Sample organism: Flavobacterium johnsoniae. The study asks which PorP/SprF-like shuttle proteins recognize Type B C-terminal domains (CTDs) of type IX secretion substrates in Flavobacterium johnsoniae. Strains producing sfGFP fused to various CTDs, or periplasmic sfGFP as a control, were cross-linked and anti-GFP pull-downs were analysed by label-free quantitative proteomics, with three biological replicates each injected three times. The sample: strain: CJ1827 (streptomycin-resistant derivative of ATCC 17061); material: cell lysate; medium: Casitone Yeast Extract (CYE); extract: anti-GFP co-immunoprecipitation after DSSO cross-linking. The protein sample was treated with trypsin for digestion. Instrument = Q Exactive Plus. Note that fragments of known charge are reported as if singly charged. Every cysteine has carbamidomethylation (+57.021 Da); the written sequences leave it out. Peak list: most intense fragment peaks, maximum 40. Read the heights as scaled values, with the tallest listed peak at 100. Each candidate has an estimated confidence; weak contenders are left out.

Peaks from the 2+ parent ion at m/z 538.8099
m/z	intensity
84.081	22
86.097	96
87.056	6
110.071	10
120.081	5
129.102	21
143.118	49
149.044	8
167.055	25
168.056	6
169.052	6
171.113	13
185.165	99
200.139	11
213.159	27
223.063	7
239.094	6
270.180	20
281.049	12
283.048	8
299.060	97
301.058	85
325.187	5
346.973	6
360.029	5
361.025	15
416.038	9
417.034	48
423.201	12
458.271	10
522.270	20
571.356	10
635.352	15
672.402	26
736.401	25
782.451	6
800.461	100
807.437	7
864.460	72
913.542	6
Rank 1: VLGATLVTM(ox)R
Probability: 99%
Modifications: oxidation on M9 | Monoisotopic mass: 1075.6060 Da | Precursor mass error: -0.7 ppm | Explained intensity: 53% | Backbone bonds with an ion: 6 of 9 | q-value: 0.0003 | Residues whose order the peaks leave open: V1-L2, T8-R10
Annotation: imm L/I at 86.097; a2 at 185.165; b2 at 213.159; b3 at 270.180; y3 at 423.201; y4-CH4SO at 458.271; y4 at 522.270; y5-CH4SO at 571.356; y5 at 635.352; y6-CH4SO at 672.402; y6 at 736.401; y8-CH4SO at 800.461; y7 at 807.437; y8 at 864.460; y9-CH4SO at 913.542